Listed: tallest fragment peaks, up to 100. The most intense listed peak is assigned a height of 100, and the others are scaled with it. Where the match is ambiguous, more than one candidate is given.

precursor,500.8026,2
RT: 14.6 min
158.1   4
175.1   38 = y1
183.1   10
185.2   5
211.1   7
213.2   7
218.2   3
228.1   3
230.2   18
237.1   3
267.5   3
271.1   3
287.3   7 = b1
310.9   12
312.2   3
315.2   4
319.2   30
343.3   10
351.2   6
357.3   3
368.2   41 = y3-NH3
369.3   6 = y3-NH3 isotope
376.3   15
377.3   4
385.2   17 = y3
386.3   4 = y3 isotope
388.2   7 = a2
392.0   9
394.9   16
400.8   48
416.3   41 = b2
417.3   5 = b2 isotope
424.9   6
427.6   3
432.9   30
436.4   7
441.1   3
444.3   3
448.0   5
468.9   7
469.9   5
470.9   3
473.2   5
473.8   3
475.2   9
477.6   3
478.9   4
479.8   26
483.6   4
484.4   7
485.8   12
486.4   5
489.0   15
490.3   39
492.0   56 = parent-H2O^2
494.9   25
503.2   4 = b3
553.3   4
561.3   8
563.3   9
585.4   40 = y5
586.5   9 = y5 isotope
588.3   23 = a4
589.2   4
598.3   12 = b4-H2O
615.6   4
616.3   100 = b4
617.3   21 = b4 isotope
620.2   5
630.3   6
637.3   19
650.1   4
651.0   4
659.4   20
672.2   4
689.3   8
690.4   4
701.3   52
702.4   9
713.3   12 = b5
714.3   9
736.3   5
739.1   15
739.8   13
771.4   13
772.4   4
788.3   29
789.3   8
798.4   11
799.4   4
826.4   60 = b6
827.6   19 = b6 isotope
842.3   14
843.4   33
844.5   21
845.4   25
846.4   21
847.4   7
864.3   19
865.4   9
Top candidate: (+229.16)-GESIPIR [likely]

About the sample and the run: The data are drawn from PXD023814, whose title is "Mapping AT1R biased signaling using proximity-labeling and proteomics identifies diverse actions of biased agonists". The sample derives from Homo sapiens. The study maps proteins near the angiotensin II type 1 receptor (AT1R) after stimulation with six ligands of different bias (full agonist, partial agonist, G protein-biased and beta-arrestin-biased agonists) at 90 s, 10 min and 60 min, using APEX peroxidase proximity labeling in receptor-overexpressing cells. Biotinylated proteins were enriched and quantified by multiplexed TMT proteomics, with four independent experiments per time point. Experimental condition: material: cells (streptavidin-enriched proximity-labeled proteins); genotype: doxycycline-inducible AT1R-APEX overexpression; extract: biotin-streptavidin enrichment; method: TMT multiplexed labeling, Orbitrap. For digestion, trypsin was used. These are CID spectra. Fragment masses are of low resolution, good to about 0.5 m/z.